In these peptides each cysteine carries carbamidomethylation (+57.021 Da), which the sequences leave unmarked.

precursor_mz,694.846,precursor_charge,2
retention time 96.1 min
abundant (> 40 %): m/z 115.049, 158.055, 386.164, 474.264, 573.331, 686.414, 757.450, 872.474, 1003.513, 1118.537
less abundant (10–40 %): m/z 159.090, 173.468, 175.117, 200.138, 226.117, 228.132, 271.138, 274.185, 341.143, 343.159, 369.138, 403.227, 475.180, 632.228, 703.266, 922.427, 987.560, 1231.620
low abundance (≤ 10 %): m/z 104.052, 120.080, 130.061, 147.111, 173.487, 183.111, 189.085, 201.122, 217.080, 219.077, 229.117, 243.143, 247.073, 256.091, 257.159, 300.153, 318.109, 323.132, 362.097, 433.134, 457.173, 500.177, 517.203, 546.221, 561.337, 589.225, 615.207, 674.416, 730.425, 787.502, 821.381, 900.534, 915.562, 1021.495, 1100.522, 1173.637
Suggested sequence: (carb)-NLDMDAIVAEVR (good, 85%)
Theoretical neutral mass: 1387.6766 Da
Intensity explained: 73%
Bond coverage: 11 of 11
Order not shown by the fragments: none
Annotated peaks: 175.117 is y1 +R, 274.185 is y2 +V, 403.227 is y3 +E, 474.264 is y4 +A, 573.331 is y5 +V, 686.414 is y6 +I, 757.450 is y7 +A, 872.474 is y8 +D, 1003.513 is y9 +M, 1118.537 is y10 +D, 1231.620 is y11 +L, 158.055 is b1 +(carb)-N, 271.138 is b2 +L, 386.164 is b3 +D, 517.203 is b4 +M, 632.228 is b5 +D, 703.266 is b6 +A, 257.159 is y2-NH3, 1100.522 is y10-H2O, 369.138 is b3-NH3, 500.177 is b4-NH3, 615.207 is b5-NH3, 130.061 is a1, 243.143 is a2, 201.122 is int. LD-CO, 219.077 is int. DM-CO, 229.117 is int. LD, 247.073 is int. DM, 300.153 is int. DAI, 318.109 is int. MDA, 362.097 is int. DMD, 433.134 is int. DMDA, 475.180 is int. LDMD, 104.052 is Imm-M

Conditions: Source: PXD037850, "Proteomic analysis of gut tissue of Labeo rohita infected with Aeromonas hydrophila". The sample derives from Labeo rohita. Sample details: material: intestine tissue; treatment: vehicle (PBS injection); time: 48 hours post infection. The peptides result from digestion with trypsin. Fragmentation was carried out by HCD, with Orbitrap Fusion as the instrument.